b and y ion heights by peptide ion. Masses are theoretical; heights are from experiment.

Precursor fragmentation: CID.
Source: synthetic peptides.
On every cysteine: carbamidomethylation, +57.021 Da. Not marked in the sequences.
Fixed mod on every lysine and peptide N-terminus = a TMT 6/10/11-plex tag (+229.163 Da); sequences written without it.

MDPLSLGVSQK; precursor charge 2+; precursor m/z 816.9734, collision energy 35
361.211 8 b1
376.276 6 y1
476.238 100 b2
504.334 4 y2
573.290 2 b3
579.358 1 y9²⁺
591.366 16 y3
686.374 6 b4
690.435 4 y4
747.456 20 y5
773.406 5 b5
860.540 8 y6
886.491 6 b6
943.512 4 b7
947.572 9 y7
1042.580 8 b8
1060.656 1 y8
1129.612 2 b9
1157.709 92 y9
1257.671 2 b10
1272.736 7 y10

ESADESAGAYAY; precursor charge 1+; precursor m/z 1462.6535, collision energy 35
446.245 2 b2
517.282 4 b3
632.309 51 b4
761.352 26 b5
848.383 21 b6
919.421 28 b7
976.442 39 b8
1047.479 86 b9
1210.542 100 b10
1281.580 94 b11

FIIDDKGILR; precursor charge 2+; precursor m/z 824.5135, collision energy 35
377.239 22 b1
408.287 16 y5²⁺
458.309 3 y4
465.800 16 y6²⁺
490.323 22 b2
603.407 12 b3
624.374 6 b7²⁺
636.398 6 y9²⁺
680.916 19 b8²⁺
718.434 84 b4
737.458 19 b9²⁺
833.461 100 b5
930.593 81 y6
1045.620 12 y7
1158.704 16 y8
1271.788 12 y9
1360.824 3 b8
1473.908 16 b9

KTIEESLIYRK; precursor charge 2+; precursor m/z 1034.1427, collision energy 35
376.276 31 y1
532.377 7 y2
573.842 3 b6²⁺
587.428 53 b1
630.384 9 b7²⁺
686.926 11 b8²⁺
688.476 20 b2
690.408 3 y9²⁺
695.440 16 y3
740.932 4 y10²⁺
768.458 4 b9²⁺
801.560 19 b3
808.524 15 y4
846.508 61 b10²⁺
921.608 16 y5
930.602 76 b4
1008.640 100 y6
1059.645 46 b5
1137.683 61 y7
1146.677 15 b6
1259.761 17 b7
1266.725 27 y8
1372.845 32 b8
1379.810 30 y9
1480.857 59 y10
1535.909 14 b9
1692.010 28 b10

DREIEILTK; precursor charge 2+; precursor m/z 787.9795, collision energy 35
345.197 6 b1
376.276 20 y1
436.737 1 b5²⁺
473.313 18 y6²⁺
477.323 13 y2
501.298 7 b2
549.821 1 b7²⁺
590.407 12 y3
600.345 3 b8²⁺
615.885 100 y8²⁺
630.341 6 b3
703.492 28 y4
743.425 8 b4
832.534 7 y5
872.468 23 b5
945.618 13 y6
985.552 7 b6
1074.661 12 y7
1098.636 9 b7
1199.683 5 b8
1230.762 5 y8

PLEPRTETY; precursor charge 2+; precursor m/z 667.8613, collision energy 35
283.129 2 y2
412.171 11 y3
440.307 10 b2
448.211 2 y7²⁺
462.279 2 b6²⁺
504.753 3 y8²⁺
513.219 5 y4
526.801 17 b7²⁺
569.350 93 b3
577.324 17 b8²⁺
766.373 100 y6
895.416 3 y7
1008.500 3 y8